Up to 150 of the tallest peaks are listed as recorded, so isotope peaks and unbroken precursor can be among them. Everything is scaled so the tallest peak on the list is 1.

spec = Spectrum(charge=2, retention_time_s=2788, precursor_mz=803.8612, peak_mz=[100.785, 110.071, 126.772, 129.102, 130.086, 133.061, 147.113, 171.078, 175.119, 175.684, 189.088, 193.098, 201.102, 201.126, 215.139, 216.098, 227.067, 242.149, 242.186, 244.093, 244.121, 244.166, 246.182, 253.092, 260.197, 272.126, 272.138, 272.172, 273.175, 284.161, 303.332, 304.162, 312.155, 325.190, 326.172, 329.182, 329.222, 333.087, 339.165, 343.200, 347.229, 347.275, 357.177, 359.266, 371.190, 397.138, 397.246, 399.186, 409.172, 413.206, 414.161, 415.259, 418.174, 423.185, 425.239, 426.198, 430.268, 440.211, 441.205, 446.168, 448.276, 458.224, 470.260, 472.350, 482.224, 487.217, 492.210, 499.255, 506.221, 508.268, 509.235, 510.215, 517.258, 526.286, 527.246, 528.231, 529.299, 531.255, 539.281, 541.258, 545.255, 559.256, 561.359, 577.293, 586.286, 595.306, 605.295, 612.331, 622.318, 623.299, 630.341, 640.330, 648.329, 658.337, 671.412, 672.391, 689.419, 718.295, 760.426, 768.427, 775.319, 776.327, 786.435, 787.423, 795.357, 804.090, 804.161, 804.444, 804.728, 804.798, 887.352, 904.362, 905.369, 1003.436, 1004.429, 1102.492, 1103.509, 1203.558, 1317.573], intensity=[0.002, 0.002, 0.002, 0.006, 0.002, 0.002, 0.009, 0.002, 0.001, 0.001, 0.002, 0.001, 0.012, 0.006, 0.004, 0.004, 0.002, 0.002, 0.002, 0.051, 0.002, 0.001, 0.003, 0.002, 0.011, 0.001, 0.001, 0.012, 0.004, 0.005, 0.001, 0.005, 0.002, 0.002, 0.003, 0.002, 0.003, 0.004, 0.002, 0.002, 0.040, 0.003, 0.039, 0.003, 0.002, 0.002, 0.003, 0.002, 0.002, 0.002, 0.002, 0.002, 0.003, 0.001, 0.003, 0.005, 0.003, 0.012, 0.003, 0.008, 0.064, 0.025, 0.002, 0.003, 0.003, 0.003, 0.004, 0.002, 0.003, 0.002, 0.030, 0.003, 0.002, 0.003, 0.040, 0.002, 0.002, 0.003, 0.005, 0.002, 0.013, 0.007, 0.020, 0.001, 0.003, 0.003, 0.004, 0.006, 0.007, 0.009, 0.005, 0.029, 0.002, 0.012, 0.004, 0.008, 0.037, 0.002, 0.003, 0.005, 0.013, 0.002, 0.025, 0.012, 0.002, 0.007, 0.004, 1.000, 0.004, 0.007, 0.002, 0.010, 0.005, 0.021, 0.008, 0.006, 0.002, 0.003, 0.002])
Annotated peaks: 171.08 (b2-H2O); 175.12 (y1); 189.09 (b2); 272.13 (b3-H2O); 304.16 (y2); 487.22 (b5-H2O); 506.22 (y4); 586.29 (b6-H2O); 718.30 (y6); 775.32 (y7); 776.33 (y7 13C); 795.36 (parent-NH3++); 887.35 (y8-NH3); 904.36 (y8); 905.37 (y8 13C); 1003.44 (y9); 1102.49 (y10); 1203.56 (y11); 1317.57 (y12)
Shortlist: {"TSTNTVVEGPDSDER": "probable"}
Modified residues: none
Precursor mass error: -2.5 ppm
Bond coverage: 11 of 14

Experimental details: The proteins had been digested by trypsin. Spectra were acquired by HCD fragmentation.